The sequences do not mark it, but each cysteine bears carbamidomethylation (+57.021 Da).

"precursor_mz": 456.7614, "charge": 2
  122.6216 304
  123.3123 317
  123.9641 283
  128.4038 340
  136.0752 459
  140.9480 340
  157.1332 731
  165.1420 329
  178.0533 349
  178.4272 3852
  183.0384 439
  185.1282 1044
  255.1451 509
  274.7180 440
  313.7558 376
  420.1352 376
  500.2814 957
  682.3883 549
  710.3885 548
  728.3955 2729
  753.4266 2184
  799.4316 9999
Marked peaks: 500.2814: y4 | 728.3955: y6 | 799.4316: y7 | 185.1282: b2 | 255.1451: y2-NH3 | 710.3885: y6-H2O | 157.1332: a2
Potential peptides: {"LADILS[Formyl]PR": 0.40}
Observed mass: 911.508 Da

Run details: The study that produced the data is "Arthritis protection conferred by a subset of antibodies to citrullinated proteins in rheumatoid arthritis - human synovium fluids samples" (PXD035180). The specimen is from Homo sapiens. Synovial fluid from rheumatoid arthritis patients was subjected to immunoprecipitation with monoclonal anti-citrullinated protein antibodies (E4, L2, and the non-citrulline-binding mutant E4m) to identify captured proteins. Sample conditions: material: synovial fluid, immunoprecipitated; clinical group: rheumatoid arthritis. Enzyme used for proteolysis: trypsin. Acquisition details: instrument Orbitrap Fusion Lumos, fragmentation HCD.